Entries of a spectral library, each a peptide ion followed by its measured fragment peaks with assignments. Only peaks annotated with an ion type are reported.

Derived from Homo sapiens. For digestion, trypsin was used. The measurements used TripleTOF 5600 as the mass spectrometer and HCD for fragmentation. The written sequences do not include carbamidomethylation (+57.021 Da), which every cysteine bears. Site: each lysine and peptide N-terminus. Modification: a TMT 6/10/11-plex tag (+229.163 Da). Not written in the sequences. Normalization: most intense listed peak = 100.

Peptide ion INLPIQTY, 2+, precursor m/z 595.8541
{136.076, 15} "imm Y"
{182.081, 21} "y1+"
{183.149, 11} "int. LP-CO"
{211.144, 5} "int. LP"
{212.103, 6} "int. QT-H2O"
{230.114, 2} "int. QT"
{230.171, 47} "whole tag"
{265.119, 5} "y2-H2O+"
{283.130, 10} "y2+"
{315.260, 9} "a1+"
{339.204, 3} "int. PIQ"
{343.255, 16} "b1+"
{393.178, 4} "y3-H2O+"
{429.304, 5} "a2+"
{457.298, 66} "b2+"
{542.387, 35} "a3+"
{570.381, 100} "b3+"
{667.434, 14} "b4+"
{752.522, 10} "a5+"
{780.517, 16} "b5+"
{908.576, 3} "b6+"
ID confidence: high

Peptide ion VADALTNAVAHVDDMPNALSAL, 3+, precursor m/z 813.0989
{110.071, 41} "imm H"
{230.171, 100} "whole tag"
{283.142, 13} "int. PNA"
{329.240, 12} "b1+"
{467.191, 12} "int. HVDD"
{515.307, 27} "b3+"
{586.346, 20} "b4+"
{646.866, 16} "b11++"
{647.371, 16} "b11++ isotope"
{696.395, 11} "b12++"
{699.429, 19} "b5+"
{753.919, 8} "b13++"
{800.469, 9} "b6+"
{811.430, 52} "b14++"
{876.948, 7} "b15++"
{877.452, 9} "b15++ isotope"
{914.518, 9} "b7+"
{985.558, 17} "b8+"
{1084.630, 22} "b9+"
{1155.664, 27} "b10+"
ID confidence: fairly high